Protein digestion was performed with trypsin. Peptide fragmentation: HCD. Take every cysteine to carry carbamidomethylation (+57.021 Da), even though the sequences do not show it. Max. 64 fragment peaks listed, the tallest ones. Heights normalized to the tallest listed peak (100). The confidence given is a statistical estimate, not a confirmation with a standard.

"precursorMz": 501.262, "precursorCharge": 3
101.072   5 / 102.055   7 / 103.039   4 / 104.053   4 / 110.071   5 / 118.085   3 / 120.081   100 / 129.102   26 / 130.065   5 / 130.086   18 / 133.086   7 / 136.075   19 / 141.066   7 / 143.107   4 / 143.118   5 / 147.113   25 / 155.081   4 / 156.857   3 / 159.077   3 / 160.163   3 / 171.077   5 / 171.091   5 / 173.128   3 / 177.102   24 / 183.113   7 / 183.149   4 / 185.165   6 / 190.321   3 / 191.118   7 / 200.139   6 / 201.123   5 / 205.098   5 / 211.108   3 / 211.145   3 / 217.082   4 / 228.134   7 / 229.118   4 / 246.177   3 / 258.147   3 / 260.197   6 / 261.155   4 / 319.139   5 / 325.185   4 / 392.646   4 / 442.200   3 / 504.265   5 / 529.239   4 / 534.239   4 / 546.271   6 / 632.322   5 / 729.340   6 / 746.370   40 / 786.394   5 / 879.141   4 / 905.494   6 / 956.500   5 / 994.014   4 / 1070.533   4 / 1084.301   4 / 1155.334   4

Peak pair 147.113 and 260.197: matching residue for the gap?
Observed 113.084, residue mass 113.084, matched to leucine or isoleucine (L/I).

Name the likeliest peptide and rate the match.
GFNLNPLNQDELK (99%)

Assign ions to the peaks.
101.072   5 immonium Q / 102.055   7 immonium E / 103.039   4 ? / 104.053   4 ? / 110.071   5 ? / 118.085   3 ? / 120.081   100 immonium F / 129.102   26 y1-H2O / 130.065   5 ? / 130.086   18 y1-NH3 / 133.086   7 ? / 136.075   19 ? / 141.066   7 ? / 143.107   4 ? / 143.118   5 ? / 147.113   25 y1 / 155.081   4 ? / 156.857   3 ? / 159.077   3 ? / 160.163   3 ? / 171.077   5 ? / 171.091   5 ? / 173.128   3 ? / 177.102   24 a2 / 183.113   7 ? / 183.149   4 internal PL-CO / 185.165   6 ? / 190.321   3 ? / 191.118   7 ? / 200.139   6 internal NL-CO / 201.123   5 ? / 205.098   5 b2 / 211.108   3 ? / 211.145   3 internal PL / 217.082   4 ? / 228.134   7 internal NL / 229.118   4 ? / 246.177   3 ? / 258.147   3 ? / 260.197   6 y2 / 261.155   4 ? / 319.139   5 b3 / 325.185   4 internal LNP / 392.646   4 ? / 442.200   3 ? / 504.265   5 y4 / 529.239   4 b5-NH3 / 534.239   4 ? / 546.271   6 b5 / 632.322   5 y5 / 729.340   6 y6-NH3 / 746.370   40 y6 / 786.394   5 ? / 879.141   4 ? / 905.494   6 ? / 956.500   5 y8 / 994.014   4 ? / 1070.533   4 y9 / 1084.301   4 ? / 1155.334   4 ?

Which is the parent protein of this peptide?
p53 and DNA damage-regulated protein 1 (PDRG1, Q9NUG6), residues 113 to 125.

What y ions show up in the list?
y1, y2, y4, y5, y6, y8 and y9.

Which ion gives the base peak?
That peak, m/z 120.081, is immonium F: the immonium ion of phenylalanine.

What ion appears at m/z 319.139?
Ion b3 is the peak at m/z 319.139: the first 3 residues (GFN), charge 1+.